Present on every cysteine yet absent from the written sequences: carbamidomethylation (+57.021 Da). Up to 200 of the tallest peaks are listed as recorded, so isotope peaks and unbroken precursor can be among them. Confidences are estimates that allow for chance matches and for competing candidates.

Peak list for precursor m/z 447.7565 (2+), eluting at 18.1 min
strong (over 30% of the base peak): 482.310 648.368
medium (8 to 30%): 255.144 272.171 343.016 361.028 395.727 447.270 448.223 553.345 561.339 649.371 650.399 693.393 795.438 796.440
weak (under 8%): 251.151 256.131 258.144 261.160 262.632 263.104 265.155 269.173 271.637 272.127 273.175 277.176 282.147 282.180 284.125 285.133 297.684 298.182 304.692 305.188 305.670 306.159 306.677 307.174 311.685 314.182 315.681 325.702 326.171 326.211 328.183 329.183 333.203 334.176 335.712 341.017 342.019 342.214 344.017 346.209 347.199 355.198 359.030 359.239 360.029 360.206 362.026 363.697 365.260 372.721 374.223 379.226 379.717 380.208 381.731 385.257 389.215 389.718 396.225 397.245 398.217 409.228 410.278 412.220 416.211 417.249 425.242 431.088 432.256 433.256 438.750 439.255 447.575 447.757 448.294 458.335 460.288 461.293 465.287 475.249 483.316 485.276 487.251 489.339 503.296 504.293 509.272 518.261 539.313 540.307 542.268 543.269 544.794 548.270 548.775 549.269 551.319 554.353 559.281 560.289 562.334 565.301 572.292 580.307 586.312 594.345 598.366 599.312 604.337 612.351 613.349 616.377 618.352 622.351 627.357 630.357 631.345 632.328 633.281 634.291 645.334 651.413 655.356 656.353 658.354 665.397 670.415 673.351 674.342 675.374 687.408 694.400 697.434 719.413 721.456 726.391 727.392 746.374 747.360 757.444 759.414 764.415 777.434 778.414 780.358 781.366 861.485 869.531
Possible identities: {"VFSTTLAR": "99%"}
Chemical formula: C40H67N11O12
Precursor error: +1.5 ppm
Explained intensity: 32%
Source protein: Uncharacterized protein (MXAN_5881, Q1D005)
Location: 16-23
Organism: Myxococcus xanthus
Observed mass: 893.498 Da
Order not shown by the fragments: L6-R8
Interpreted peaks: 315.681 [y6-H2O(2+)], 334.176 [b3], 342.214 [y3-NH3], 359.239 [y3], 389.215 [y7-H2O(2+)], 389.718 [y7-H2O(2+) iso1], 398.217 [y7(2+)], 438.750 [parent-H2O(2+)], 439.255 [parent-H2O(2+) iso1], 447.757 [parent(2+)], 460.288 [y4], 461.293 [y4 iso1], 518.261 [b5-H2O], 561.339 [y5], 630.357 [y6-H2O], 631.345 [b6-H2O], 648.368 [y6], 649.371 [y6 iso1], 777.434 [y7-H2O], 778.414 [y7-NH3], 795.438 [y7], 796.440 [y7 iso1]
Another precursor seems to contribute: GPEKPLAPAPLPR, 3+, precursor 448.27. Ions: 272.171 [y2], 284.125 [b3], 385.257 [y3], 412.220 [b4], 482.310 [y4], 509.272 [b5], 553.345 [y5], 650.399 [y6], 693.393 [b7], 861.485 [b9]

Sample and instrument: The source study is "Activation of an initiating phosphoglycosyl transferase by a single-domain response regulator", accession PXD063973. The sample is from Myxococcus xanthus DK 1622. The sample: strain: DK1622 background; material: cells. Cleavage enzyme: trypsin. The peptide ions were fragmented by HCD; the mass spectrometer was Orbitrap Exploris 480.